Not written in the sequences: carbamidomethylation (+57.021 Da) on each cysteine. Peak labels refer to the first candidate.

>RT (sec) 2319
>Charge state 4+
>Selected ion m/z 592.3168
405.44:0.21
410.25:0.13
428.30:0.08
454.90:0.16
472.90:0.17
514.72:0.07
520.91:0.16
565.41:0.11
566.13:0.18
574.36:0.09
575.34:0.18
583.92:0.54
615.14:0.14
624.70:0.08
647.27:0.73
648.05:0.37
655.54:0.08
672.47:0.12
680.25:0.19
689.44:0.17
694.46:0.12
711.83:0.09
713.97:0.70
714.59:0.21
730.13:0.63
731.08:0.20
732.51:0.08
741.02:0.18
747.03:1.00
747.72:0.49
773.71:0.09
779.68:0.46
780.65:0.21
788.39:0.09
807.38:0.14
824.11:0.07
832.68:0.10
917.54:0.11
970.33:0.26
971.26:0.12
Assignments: y5+ (565.41); y6+ (694.46); y7+ (807.38); y8++ (472.90); y13++ (730.13); y14++ (779.68); y17++ (970.33); y17+++ (647.27); y18+++ (680.25); y19+++ (713.97); y20+++ (747.03); b4+ (428.30); b6+ (672.47); b7++ (405.44); b8++ (454.90); b12++ (655.54); b4-H2O+ or y11+++ (410.25); b13++ or b19+++ (711.83)
Call: KVTVPFHVTENGIHIESIMSK 0.99
Molecular formula: C106H172N28O31S
Intensity explained: 58%
Bond coverage: 12 of 20
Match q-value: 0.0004
Protein: DNA-entry nuclease inhibitor (nin, P12669)
Position in protein: 75-95
Species: Bacillus subtilis
Measured neutral mass: 2365.238 Da
Stretches of unproven order: P5-F6, T9-G12, S17-K21

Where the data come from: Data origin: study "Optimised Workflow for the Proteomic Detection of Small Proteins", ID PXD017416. Sample origin: Bacillus subtilis subsp. subtilis str. 168. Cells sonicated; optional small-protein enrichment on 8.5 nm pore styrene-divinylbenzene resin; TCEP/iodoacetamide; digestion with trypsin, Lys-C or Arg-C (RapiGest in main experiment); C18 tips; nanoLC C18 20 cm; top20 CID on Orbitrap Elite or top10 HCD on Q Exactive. Sample details: strain: 168 trp+; material: cells (intracellular proteins); extract: Lys-C digest; method: LTQ Orbitrap Elite, CID. Cleavage enzyme: trypsin. The peptide ions were fragmented by CID. Fragment masses are of low resolution, good to about 0.5 m/z.